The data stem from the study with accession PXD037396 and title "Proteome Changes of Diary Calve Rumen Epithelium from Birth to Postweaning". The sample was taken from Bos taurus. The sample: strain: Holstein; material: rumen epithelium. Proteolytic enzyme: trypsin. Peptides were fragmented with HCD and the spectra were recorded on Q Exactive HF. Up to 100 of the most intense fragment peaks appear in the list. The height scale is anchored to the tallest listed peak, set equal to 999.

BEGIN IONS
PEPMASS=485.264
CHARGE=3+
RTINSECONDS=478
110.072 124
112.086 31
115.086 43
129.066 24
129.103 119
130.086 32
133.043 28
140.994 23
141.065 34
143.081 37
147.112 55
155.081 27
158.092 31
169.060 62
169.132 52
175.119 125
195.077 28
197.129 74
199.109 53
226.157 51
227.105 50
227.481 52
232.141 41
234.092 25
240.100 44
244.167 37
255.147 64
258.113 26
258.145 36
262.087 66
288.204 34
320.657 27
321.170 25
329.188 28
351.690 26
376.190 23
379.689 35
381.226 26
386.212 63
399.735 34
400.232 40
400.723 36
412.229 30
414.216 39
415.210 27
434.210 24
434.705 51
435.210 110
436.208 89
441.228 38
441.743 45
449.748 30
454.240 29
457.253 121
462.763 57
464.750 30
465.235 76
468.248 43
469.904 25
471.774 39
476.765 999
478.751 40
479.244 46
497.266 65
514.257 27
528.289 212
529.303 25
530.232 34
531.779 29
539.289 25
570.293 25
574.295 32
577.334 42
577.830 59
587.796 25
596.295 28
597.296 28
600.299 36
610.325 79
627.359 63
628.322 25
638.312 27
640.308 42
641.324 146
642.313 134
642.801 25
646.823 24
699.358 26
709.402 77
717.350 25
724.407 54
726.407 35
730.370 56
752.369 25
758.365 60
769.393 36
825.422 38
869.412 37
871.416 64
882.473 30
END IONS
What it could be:
- KSDKEAAPVAAGPGR (confidence 0.99)
PTMs: none
Calculated monoisotopic mass: 1452.7685 Da
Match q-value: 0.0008
Source protein: Rab11 family-interacting protein 1 (RAB11FIP1, E1BKQ2)
Residues: 481-495
Order not fixed by the main ion series: K1-A7
Fragment assignments: y1 at 175.119; y2 at 232.141; y3 at 329.188; y4 at 386.212; y5 at 457.253; y6 at 528.289; y7 at 627.359; y8 at 724.407; b7 at 730.370; b8++ at 414.216; y1-NH3 at 158.092; y7-NH3 at 610.325; b2-NH3 at 199.109; b5-H2O at 570.293; b6-H2O at 641.324; b6-NH3 at 642.313; b6-H2O++ at 321.170; immonium R-NH3 at 112.086